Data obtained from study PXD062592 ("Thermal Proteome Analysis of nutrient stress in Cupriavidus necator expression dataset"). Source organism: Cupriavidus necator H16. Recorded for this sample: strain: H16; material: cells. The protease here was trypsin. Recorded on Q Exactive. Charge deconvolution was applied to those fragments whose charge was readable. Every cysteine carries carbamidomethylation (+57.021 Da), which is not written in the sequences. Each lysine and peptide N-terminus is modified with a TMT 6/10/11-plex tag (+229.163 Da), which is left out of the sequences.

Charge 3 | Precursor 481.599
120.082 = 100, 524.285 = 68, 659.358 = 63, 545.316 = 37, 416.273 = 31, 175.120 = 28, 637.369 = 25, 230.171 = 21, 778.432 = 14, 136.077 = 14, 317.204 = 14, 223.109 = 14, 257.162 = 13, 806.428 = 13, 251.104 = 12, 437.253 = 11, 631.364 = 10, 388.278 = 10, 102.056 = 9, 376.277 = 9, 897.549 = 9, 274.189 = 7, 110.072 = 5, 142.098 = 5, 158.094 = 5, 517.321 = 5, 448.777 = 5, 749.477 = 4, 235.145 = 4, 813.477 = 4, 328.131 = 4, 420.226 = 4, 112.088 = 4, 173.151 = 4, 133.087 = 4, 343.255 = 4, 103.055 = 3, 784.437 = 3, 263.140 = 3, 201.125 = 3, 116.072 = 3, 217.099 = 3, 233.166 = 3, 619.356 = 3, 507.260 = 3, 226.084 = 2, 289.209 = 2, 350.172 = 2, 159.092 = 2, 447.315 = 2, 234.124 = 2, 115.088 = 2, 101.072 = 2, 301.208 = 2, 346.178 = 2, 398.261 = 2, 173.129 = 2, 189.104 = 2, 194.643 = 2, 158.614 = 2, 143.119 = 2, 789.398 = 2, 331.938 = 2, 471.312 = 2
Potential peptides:
#1 SVENFLSYVR | 99%
Calculated monoisotopic mass: 1441.7768 Da | Explained intensity: 86% | Precursor neutral mass: 1441.775 Da | Stretches of unproven order: none
Fragment annotation:
120.082 = 100 <imm(F)>, 524.285 = 68 <y4>, 659.358 = 63 <b4>, 545.316 = 37 <b3>, 416.273 = 31 <b2>, 175.120 = 28 <y1>, 637.369 = 25 <y5>, 230.171 = 21 <tag ion>, 778.432 = 14 <a5>, 136.077 = 14 <imm(Y)>, 317.204 = 14 <b1>, 223.109 = 14 <SY-CO internal>, 257.162 = 13 <y2-NH3>, 806.428 = 13 <b5>, 251.104 = 12 <SY internal>, 437.253 = 11 <y3>, 631.364 = 10 <a4>, 388.278 = 10 <a2>, 102.056 = 9 <imm(E)>, 376.277 = 9 <?>, 897.549 = 9 <?>, 274.189 = 7 <y2>, 110.072 = 5 <?>, 142.098 = 5 <?>, 158.094 = 5 <y1-NH3>, 517.321 = 5 <a3>, 448.777 = 5 <?>, 749.477 = 4 <?>, 235.145 = 4 <YV-CO internal>, 813.477 = 4 <?>, 328.131 = 4 <?>, 420.226 = 4 <y3-NH3>, 112.088 = 4 <imm(R-NH3)>, 173.151 = 4 <?>, 133.087 = 4 <?>, 343.255 = 4 <?>, 103.055 = 3 <?>, 784.437 = 3 <y6>, 263.140 = 3 <YV internal>, 201.125 = 3 <LS internal>, 116.072 = 3 <?>, 217.099 = 3 <?>, 233.166 = 3 <?>, 619.356 = 3 <y5-H2O>, 507.260 = 3 <y4-NH3>, 226.084 = 2 <?>, 289.209 = 2 <a1>, 350.172 = 2 <SYV internal>, 159.092 = 2 <?>, 447.315 = 2 <?>, 234.124 = 2 <?>, 115.088 = 2 <?>, 101.072 = 2 <?>, 301.208 = 2 <?>, 346.178 = 2 <?>, 398.261 = 2 <b2-H2O>, 173.129 = 2 <LS-CO internal>, 189.104 = 2 <?>, 194.643 = 2 <?>, 158.614 = 2 <?>, 143.119 = 2 <?>, 789.398 = 2 <b5-NH3>, 331.938 = 2 <?>, 471.312 = 2 <?>